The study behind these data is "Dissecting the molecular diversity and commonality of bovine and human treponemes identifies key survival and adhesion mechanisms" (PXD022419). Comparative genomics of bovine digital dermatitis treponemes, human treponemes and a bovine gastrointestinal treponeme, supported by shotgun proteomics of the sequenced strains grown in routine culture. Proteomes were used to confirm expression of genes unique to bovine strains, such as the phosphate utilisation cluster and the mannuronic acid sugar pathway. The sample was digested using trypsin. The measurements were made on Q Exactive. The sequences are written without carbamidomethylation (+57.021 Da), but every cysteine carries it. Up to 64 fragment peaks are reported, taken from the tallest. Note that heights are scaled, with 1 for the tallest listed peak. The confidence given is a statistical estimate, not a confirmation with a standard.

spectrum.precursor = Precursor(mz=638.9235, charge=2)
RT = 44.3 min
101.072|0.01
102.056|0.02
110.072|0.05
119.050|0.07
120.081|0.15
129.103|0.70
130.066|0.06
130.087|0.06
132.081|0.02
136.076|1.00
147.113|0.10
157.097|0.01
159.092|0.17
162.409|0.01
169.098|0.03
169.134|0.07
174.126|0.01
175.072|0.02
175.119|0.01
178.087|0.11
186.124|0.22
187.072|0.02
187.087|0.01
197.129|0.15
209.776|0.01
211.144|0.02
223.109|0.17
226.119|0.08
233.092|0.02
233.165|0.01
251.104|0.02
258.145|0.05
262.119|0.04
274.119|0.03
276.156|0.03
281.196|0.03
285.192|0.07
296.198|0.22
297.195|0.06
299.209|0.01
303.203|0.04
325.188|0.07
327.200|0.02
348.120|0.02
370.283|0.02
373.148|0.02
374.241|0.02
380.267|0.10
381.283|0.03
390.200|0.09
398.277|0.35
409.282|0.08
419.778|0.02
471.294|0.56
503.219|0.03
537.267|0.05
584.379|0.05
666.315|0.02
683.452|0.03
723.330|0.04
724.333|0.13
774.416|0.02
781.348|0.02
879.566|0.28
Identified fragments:
147.113	y1 +K
303.203	y3 +GV
374.241	y4 +A
471.294	y5 +P
584.379	y6 +I
683.452	y7 +V
879.566	y9 +PV
157.097	b2 +VG
285.192	b3 +K
398.277	b4 +L
130.087	y1-NH3
380.267	b4-H2O
129.103	a2
370.283	a4
226.119	int. PAG
296.198	int. PVV
299.209	int. GKL
325.188	int. PAGV
409.282	int. LPVV
Likeliest peptide: VGKLPVVIPAGVK (confidence 99%)
Modified residues: none; Calculated mass: 1275.8278 Da; Precursor mass error: +3.6 ppm; Cleavages seen: 9 of 12; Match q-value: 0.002; Source protein: Large ribosomal subunit protein uL6 (rplF, A0A0B7H039); Location: 4-16; Neutral mass: 1275.832 Da
Another precursor seems to contribute: YSDWGEFNEK, charge 2, m/z 637.77; its peaks: b2 251.104, y2 276.156, y3 390.200, y4 537.267, y5 666.315, y6 723.330